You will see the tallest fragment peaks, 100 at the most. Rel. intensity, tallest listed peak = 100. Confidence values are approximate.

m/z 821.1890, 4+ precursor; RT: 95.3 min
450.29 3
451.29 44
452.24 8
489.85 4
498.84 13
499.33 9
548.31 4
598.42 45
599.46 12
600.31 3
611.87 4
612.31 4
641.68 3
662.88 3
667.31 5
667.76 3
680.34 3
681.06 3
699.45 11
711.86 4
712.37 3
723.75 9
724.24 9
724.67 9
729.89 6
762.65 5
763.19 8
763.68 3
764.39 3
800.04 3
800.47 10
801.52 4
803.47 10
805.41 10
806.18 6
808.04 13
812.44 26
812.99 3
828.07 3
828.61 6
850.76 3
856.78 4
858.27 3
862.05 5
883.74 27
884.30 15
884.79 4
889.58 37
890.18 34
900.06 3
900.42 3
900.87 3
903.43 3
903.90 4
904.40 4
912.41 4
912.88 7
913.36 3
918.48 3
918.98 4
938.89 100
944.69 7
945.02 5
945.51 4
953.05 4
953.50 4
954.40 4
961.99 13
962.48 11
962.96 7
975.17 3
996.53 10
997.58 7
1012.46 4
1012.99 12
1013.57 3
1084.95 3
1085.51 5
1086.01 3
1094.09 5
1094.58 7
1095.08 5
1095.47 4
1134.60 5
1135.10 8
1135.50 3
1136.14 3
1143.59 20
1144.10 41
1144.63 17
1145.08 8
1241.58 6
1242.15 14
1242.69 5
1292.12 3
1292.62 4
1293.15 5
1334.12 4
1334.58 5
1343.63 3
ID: NEDEDSPNK(tmtpro)LYTLVTYVPVTTFK(tmtpro)
Estimated confidence: 0.99
Molecular formula: C137[13C]14H235N29[15N]4O47 | Monoisotopic mass: 3280.7364 Da | Cleavages seen: 10 of 22 | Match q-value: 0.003
Interpreted peaks:
451.29 y1
598.42 y2
699.45 y3
800.47 y4
996.53 y6
498.84 y6 2+
918.48 y13 2+
723.75 b10 2+
805.41 b11 2+
912.41 b13 2+
961.99 b14 2+
1012.99 b15 2+
1143.59 b17 2+
1292.12 b20 2+
884.30 b8-NH3
452.24 y1 13C
599.46 y2 13C
801.52 y4 13C
997.58 y6 13C

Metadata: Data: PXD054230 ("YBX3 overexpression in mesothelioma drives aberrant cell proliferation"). The sample was obtained from Homo sapiens. The sample: material: cultured cells; mixed conditions: mesothelioma patient-derived cell lines 7T, 8T, 13T and healthy primary control cells. enzyme=trypsin. Acquired on Orbitrap Fusion Lumos with CID. Fragment tolerance: 0.5 m/z.